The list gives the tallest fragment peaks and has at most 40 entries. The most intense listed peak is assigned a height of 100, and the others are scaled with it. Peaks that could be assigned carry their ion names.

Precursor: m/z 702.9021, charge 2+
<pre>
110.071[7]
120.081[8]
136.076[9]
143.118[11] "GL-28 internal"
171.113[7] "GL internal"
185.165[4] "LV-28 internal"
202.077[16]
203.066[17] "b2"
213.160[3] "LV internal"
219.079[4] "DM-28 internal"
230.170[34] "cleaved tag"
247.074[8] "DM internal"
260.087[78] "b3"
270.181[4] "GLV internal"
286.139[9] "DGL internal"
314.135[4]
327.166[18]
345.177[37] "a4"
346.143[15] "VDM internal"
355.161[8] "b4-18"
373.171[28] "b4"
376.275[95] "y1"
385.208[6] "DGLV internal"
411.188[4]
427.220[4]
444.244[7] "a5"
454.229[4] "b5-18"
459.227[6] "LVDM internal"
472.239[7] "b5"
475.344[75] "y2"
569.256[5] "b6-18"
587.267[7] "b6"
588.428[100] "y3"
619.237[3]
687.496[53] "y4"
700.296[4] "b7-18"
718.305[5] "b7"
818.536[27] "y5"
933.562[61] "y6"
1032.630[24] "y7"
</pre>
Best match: SDGLVDMVLVK(+229.16)
Conf.: secure, 99%
Mods: a TMT 6/10/11-plex tag on K11; Calculated monoisotopic mass: 1403.7897 Da; Precursor mass error: -0.0 ppm; Share of listed intensity explained: 91%; Bond coverage: 9 of 10; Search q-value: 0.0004; Stretches of unproven order: S1-D2

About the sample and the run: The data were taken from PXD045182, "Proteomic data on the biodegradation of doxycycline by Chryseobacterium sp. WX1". Organism of origin: Chryseobacterium sp. P567. Cleaved with trypsin. Note that the data were acquired on Orbitrap Exploris 480 with HCD fragmentation.